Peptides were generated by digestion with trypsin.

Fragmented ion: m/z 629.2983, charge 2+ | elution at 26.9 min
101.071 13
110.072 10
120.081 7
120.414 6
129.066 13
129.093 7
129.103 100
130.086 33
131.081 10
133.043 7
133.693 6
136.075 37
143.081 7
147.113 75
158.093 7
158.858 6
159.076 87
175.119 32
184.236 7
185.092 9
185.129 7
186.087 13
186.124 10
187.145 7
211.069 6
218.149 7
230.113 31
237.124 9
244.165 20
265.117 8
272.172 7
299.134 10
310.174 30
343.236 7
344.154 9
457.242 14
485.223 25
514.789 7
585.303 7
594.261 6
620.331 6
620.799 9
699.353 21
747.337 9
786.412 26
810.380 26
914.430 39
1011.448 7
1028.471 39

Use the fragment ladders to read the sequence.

The 2+ precursor ion, m/z 629.2983, has neutral mass 1256.582 Da.

y-ion ladder, read starting at the C-terminus, from H2O plus a proton (19.018):
y1 147.113: +128.095 = K
y2 310.174: +163.061 = Y
y3 457.242: +147.068 = F
y4 585.303: +128.061 = Q
y5 699.353: +114.050 = N
y7 914.430: +215.077 = a gap that may be N + T, or Q + S (this step gives no order)
y8 1028.471: +114.041 = N
Taking the last y ion from MH+ leaves 229.12 = a gap that may be Q + T (this step gives no order)

b series, read from the N-terminus, beginning at a proton (1.007):
b2 159.076: +158.069 = a gap that may be A + S, or G + T (this step gives no order)
b3 230.113: +71.037 = A
b4 344.154: +114.041 = N

That gives [gap 158.069]AN[gap 215.077]NQFYK; these steps do not settle the rest.

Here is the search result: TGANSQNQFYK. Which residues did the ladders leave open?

TG accounts for the 158.069 gap (calc. 158.069).
SQ accounts for the 215.077 gap (calc. 215.091).
Whole peptide: calculated 1256.579 Da, measured 1256.582.

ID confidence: 99%
Identified fragments: 147.113 y1 | 310.174 y2 | 457.242 y3 | 585.303 y4 | 699.353 y5 | 914.430 y7 | 1028.471 y8 | 159.076 b2 | 230.113 b3 | 344.154 b4 | 129.103 y1-H2O | 130.086 y1-NH3 | 810.380 y6-NH3 | 1011.448 y8-NH3 | 131.081 a2 | 129.066 internal-GA | 158.093 internal-AN-CO | 186.087 internal-AN | 101.071 Imm-Q | 120.081 Imm-F | 136.075 Imm-Y